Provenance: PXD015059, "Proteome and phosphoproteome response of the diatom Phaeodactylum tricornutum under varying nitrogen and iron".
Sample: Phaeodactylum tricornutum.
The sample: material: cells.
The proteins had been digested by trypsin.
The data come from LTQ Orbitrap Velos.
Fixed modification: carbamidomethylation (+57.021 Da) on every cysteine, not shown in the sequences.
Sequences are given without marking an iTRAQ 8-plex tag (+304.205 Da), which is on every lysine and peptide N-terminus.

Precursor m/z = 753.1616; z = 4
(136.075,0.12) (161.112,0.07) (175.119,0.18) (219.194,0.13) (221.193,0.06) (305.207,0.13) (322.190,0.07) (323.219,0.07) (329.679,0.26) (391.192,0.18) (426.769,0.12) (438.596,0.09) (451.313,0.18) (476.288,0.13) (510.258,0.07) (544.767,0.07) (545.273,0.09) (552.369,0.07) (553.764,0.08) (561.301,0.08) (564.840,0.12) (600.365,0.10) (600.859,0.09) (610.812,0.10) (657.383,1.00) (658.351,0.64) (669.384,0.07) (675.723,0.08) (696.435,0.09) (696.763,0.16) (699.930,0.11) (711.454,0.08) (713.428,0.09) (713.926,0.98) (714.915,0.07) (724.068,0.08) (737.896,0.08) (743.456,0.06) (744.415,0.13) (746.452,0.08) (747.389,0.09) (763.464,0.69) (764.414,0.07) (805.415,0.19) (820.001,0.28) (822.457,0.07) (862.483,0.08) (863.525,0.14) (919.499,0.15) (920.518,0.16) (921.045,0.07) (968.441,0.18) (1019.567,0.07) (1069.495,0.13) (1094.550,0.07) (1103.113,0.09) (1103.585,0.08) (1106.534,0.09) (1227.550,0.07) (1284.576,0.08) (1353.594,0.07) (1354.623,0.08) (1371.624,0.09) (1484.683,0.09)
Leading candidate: KDLYANIVLSGGTTM(+31.99)FPGISER
Confidence in the match: 90%
Theoretical neutral mass: 3008.6102 Da
Precursor error: +2.3 ppm
Share of listed intensity explained: 61%
Bond coverage: 16 of 21
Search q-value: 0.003
Precursor neutral mass: 3008.617 Da
Fragment ions: immonium Y at 136.075, y1 at 175.119, y6(2+) at 329.679, y3 at 391.192, b2(2+) at 426.769, y5 at 561.301, b4(2+) at 564.840, b5(2+) at 600.365, b6(2+) at 657.383, y6 at 658.351, b7(2+) at 713.926, b8(2+) at 763.464, y7 at 805.415, b9(2+) at 820.001, b10(2+) at 863.525, y8 at 968.441, y9 at 1069.495, b15(2+) at 1103.113, y11 at 1227.550, y12 at 1284.576, y13-H2O at 1353.594, y13 at 1371.624, y14 at 1484.683